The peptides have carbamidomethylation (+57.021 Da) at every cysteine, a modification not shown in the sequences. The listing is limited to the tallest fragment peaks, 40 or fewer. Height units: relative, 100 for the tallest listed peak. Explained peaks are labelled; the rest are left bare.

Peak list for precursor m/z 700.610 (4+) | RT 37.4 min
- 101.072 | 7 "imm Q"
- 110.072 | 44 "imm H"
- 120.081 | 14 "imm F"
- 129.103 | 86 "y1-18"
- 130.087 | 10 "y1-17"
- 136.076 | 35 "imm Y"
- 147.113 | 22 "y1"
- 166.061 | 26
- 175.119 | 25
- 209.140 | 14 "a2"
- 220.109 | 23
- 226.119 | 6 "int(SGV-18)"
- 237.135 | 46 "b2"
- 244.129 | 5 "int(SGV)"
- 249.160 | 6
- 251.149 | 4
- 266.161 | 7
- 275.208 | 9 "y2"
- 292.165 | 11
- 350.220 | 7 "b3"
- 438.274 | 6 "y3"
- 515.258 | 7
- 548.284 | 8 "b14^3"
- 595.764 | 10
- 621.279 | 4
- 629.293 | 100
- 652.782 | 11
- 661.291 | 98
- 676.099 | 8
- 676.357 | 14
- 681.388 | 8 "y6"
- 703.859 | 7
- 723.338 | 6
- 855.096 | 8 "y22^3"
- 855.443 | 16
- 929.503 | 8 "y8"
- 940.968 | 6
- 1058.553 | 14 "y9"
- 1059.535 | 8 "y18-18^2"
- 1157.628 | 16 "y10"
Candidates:
1. VHLDKAQQN(+0.98)NVEHKVETFSGVYKK | 20%
2. VHLDKAQQNN(+0.98)VEHKVETFSGVYKK | 20%
3. VHLDKAQ(+0.98)QNNVEHKVETFSGVYKK | 20%
4. VHLDKAQQ(+0.98)NNVEHKVETFSGVYKK | 20%
The peaks do not settle the modification site.
Measured neutral mass: 2798.411 Da

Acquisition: Sample: Homo sapiens. The sample: material: peripheral blood mononuclear cells; treatment: untreated control; extract: cytoplasmic proteins; method: LC-MS/MS, Q Exactive. The enzyme used for digestion was trypsin. Fragmentation was carried out by HCD.